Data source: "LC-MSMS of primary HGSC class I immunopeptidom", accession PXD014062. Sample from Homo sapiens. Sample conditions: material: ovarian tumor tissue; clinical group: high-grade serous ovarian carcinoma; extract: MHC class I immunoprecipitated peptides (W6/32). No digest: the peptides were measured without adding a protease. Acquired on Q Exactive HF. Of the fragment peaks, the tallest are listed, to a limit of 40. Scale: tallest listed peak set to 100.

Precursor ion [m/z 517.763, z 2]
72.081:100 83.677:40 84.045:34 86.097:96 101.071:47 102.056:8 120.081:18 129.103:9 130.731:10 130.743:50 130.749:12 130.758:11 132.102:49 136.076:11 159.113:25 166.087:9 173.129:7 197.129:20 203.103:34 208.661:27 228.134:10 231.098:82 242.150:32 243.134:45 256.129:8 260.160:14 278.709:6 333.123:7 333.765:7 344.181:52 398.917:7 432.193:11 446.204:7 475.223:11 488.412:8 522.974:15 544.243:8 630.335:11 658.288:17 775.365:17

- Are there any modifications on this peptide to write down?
  None.

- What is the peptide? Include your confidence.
  1. TEIMSNVQL (confidence 99%)

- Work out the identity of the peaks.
  72.081 -> imm(V), 86.097 -> imm(L/I), 231.098 -> b2, 344.181 -> b3, 132.102 -> y1, 101.071 -> imm(Q), 243.134 -> y2-NH3, 84.045 -> imm(E-H2O), 203.103 -> a2, 242.150 -> y2-H2O, 658.288 -> b6-H2O, 775.365 -> b7, 260.160 -> y2, 432.193 -> internal MSNV, 475.223 -> b4, 228.134 -> internal VQ, 544.243 -> b5-H2O, 102.056 -> imm(E), 333.123 -> internal MSN, 446.204 -> internal IMSN

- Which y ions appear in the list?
  y1 and y2.

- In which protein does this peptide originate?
  26S proteasome non-ATPase regulatory subunit 2 (PSMD2, Q13200), residues 318 to 326.

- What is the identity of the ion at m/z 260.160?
  mz=260.160; ion=y2; description=the last 2 residues (QL), charge 1+